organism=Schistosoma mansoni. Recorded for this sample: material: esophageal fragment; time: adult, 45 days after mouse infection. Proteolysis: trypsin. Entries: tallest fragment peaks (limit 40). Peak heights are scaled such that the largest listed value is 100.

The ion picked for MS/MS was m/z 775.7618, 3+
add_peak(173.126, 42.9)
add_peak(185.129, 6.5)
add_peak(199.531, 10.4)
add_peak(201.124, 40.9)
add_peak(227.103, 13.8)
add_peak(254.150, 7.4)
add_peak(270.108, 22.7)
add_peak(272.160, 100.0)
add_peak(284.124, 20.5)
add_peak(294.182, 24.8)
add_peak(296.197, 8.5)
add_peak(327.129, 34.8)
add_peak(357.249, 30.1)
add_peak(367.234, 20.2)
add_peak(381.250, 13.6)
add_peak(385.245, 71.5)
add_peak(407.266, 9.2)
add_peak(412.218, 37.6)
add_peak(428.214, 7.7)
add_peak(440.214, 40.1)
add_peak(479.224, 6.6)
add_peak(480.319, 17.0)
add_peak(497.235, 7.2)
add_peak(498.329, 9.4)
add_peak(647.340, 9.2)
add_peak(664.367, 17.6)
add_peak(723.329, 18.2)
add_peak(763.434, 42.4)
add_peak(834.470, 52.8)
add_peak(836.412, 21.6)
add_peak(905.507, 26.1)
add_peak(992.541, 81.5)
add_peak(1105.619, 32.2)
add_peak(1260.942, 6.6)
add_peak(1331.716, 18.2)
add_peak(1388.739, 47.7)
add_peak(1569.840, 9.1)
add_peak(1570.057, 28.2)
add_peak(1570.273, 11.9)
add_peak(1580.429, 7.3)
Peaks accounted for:
| m/z | ion |
|---|---|
| 272.160 | b3 |
| 992.541 | y9 |
| 385.245 | b4 |
| 834.470 | y7 |
| 1388.739 | y13 |
| 173.126 | a2 |
| 763.434 | y6 |
| 201.124 | b2 |
| 440.214 | PGDGI internal |
| 327.129 | PGDG internal |
| 1105.619 | y10 |
| 357.249 | a4 |
| 905.507 | y8 |
| 294.182 | y2 |
| 270.108 | PGD internal |
| 284.124 | GPE internal |
| 367.234 | b4-H2O |
| 1331.716 | y12 |
| 664.367 | y5 |
| 480.319 | b5-H2O |
| 227.103 | PE internal |
| 381.250 | LIPG internal |
| 498.329 | b5 |
| 407.266 | y3 |
| 647.340 | y5-NH3 |
| 428.214 | AVQE internal |
| 254.150 | b3-H2O |
| 497.235 | PGDGIG internal |
| 185.129 | AL internal |
Best hit: TVALIPGDGIGPEISAAVQEIFK
Match probability: 0.99
Alternatives: none found
Mods: none; Precursor error: +0.3 ppm; Intensity explained: 84%; Cleavages seen: 14 of 22; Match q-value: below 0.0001; Order not shown by the fragments: T1-V2, P6-I10, P12-E13, Q19-E20, F22-K23